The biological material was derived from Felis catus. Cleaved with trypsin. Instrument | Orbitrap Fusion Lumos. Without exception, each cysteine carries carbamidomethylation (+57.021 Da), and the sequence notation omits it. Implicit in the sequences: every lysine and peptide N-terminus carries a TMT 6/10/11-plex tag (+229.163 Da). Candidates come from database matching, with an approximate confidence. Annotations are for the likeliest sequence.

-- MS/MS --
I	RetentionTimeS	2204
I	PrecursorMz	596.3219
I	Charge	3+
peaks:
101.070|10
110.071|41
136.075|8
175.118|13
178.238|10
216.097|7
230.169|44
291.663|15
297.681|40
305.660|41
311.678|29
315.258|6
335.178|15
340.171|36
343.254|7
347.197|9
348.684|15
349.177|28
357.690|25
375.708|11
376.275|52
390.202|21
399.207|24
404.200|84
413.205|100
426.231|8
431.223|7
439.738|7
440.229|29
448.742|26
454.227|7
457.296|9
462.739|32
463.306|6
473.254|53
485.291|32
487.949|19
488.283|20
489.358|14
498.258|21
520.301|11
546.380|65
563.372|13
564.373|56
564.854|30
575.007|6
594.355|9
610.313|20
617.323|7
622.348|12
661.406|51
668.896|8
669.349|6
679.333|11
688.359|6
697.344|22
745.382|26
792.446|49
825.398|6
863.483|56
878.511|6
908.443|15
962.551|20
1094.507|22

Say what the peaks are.
376.275 y1
489.358 y2
546.380 y3
661.406 y4
792.446 y5
863.483 y6
962.551 y7
473.254 b3
610.313 b4
305.660 b4(2+)
697.344 b5
349.177 b5(2+)
825.398 b6
413.205 b6(2+)
462.739 b7(2+)
498.258 b8(2+)
679.333 b5-H2O
340.171 b5-H2O(2+)
404.200 b6-H2O(2+)
454.227 b7-NH3(2+)
669.349 a5
216.097 internal SQ
101.070 Q immonium
110.071 H immonium
230.169 tag ion

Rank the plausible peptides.
AGDHSQVAMN[Deamidated]GLK [99%]

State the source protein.
alanine transaminase (GPT, A0ABI7VSH9), residues 5 to 17.